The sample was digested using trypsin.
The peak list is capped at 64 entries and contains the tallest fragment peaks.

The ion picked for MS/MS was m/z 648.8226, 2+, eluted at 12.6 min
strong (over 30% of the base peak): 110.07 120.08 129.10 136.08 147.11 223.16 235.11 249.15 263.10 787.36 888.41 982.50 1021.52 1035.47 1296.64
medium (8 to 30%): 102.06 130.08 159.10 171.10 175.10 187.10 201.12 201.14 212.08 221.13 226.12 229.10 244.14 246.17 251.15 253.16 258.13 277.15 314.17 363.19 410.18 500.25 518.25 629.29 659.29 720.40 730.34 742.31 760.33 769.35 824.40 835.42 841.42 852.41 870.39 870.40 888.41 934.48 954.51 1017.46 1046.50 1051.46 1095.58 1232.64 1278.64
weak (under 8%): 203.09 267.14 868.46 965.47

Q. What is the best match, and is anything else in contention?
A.
1. HINFM[+15.9949]TQYVK	very likely, 95%

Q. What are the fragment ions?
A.
ion	m/z
b_7	888.41
Imm-F	120.08
Imm-Y	136.08
Imm-H	110.07
p	1296.64
a_2	223.16
y_8-CH4SO	982.50
b_2	251.15
y_8	1046.50
b_7-H2O	870.39
y_9-CH4SO	1095.58
b_8	1051.46
b_7-CH4SO	824.40
b_5	659.29
b_6	760.33
y_7-CH4SO	868.46

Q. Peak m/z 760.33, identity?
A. m/z 760.33 corresponds to b_6, i.e. the first 6 residues (HINFMT), charge 1+.

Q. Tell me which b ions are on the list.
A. b2, b5, b6, b7 and b8.

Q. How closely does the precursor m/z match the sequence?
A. Theoretical m/z 648.8239; mass error -2.0 ppm.

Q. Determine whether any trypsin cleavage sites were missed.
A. The peptide contains none.